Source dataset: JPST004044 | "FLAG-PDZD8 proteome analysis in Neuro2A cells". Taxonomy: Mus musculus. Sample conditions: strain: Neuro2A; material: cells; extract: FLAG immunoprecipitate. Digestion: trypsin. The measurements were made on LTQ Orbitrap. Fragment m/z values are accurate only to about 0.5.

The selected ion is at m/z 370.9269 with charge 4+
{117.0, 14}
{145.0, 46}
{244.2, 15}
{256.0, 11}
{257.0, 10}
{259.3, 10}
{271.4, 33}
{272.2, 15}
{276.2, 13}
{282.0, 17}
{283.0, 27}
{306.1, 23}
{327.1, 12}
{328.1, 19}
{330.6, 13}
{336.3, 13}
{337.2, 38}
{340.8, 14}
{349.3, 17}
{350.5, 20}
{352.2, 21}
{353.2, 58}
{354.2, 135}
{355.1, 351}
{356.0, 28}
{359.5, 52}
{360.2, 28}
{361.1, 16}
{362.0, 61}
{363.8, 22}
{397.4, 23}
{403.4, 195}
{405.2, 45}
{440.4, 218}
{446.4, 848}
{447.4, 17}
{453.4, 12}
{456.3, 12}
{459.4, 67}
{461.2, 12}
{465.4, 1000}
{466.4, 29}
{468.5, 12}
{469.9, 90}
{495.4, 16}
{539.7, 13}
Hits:
1. EKQREQMEQM[+15.9949]K (low)
2. EKQREQM[+15.9949]EQMK (very low)
Assignments, taking the likeliest candidate: 465.4 -> b7^2, 354.2 -> b8^3, 469.9 -> y7^2, 405.2 -> y3-NH3